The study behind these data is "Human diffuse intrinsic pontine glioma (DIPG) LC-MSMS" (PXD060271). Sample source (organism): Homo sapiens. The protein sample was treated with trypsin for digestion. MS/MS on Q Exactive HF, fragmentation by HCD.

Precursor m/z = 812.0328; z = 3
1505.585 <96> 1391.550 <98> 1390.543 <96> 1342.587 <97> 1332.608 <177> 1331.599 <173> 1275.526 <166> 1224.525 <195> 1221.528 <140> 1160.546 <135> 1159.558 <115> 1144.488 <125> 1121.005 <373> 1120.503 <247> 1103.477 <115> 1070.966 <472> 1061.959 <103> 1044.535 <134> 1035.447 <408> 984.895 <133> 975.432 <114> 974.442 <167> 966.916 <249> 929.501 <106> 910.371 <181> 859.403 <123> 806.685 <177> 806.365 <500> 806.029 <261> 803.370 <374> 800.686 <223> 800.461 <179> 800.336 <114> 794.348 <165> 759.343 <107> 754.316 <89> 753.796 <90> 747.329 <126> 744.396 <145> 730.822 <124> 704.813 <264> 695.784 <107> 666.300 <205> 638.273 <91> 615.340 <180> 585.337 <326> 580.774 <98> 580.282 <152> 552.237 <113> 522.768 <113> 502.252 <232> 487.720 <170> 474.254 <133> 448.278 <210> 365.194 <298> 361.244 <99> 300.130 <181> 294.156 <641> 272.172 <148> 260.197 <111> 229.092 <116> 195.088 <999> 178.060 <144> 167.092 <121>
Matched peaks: [(260.197, "y2"), (361.244, "y3"), (448.278, "y4"), (585.337, "y5"), (800.461, "y7"), (929.501, "y8"), (1044.535, "y9"), (522.768, "y9++"), (1159.558, "y10"), (580.282, "y10++"), (1331.599, "y12"), (666.300, "y12++"), (730.822, "y13++"), (910.371, "y16++"), (966.916, "y17++"), (1035.447, "y18++"), (1070.966, "y19++"), (1120.503, "y20++"), (195.088, "b2"), (294.156, "b3"), (365.194, "b4"), (502.252, "b5"), (615.340, "b6"), (859.403, "b8"), (974.442, "b9"), (487.720, "b9++"), (1103.477, "b10"), (552.237, "b10++"), (1275.526, "b12"), (638.273, "b12++"), (1390.543, "b13"), (695.784, "b13++"), (1505.585, "b14"), (1144.488, "b21++"), (1061.959, "y19-H2O++"), (984.895, "b18-H2O++"), (167.092, "a2"), (474.254, "a5"), (806.029, "parent-H2O+++"), (806.365, "parent-NH3+++"), (1121.005, "y20++ 13C"), (1332.608, "y12 13C"), (1391.550, "b13 13C")]
Match: GHVAHLEDDEGDDDESKHSTLK (confidence 99%)
Mods: none; Formula: C99H152N30O42; Cleavages seen: 17 of 21; Organism: Homo sapiens; Neutral mass: 2433.077 Da